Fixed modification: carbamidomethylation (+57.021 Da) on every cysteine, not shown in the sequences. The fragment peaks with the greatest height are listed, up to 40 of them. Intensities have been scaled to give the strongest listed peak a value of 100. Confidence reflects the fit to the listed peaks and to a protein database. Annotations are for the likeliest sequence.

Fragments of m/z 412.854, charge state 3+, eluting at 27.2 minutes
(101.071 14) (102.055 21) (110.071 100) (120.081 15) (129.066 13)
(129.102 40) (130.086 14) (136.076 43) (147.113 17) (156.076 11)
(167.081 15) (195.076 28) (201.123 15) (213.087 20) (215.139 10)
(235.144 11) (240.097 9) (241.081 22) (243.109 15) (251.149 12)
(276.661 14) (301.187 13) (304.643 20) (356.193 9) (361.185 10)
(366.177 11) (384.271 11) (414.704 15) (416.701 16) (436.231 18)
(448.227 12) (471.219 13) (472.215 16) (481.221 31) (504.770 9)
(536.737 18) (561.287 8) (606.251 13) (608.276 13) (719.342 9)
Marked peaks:
101.071 → Q immonium
102.055 → a1
110.071 → H immonium
241.081 → b2-H2O
243.109 → y2
304.643 → y5²⁺
356.193 → y3
361.185 → y6²⁺
366.177 → internal LHD
416.701 → y7-H2O²⁺
471.219 → y4
481.221 → y8-NH3²⁺
608.276 → y5
Putative IDs: {"EEQELHDIHS": 0.99}
Modified residues: none
Intensity explained: 41%
Backbone bonds with an ion: 5 of 9
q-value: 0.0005
From protein: Neuronal membrane glycoprotein M6-a (GPM6A, P51674)
Observed mass: 1235.540 Da
Cleavage: one end was not made by the enzyme

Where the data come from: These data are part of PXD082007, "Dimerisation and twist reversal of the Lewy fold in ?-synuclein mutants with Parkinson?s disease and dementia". Sample origin: Homo sapiens. The sample: material: brain; extract: sarkosyl-insoluble fraction; method: label-free LC-MS/MS, Q Exactive Plus. Peptides were generated by digestion with trypsin. How were the ions fragmented? By HCD.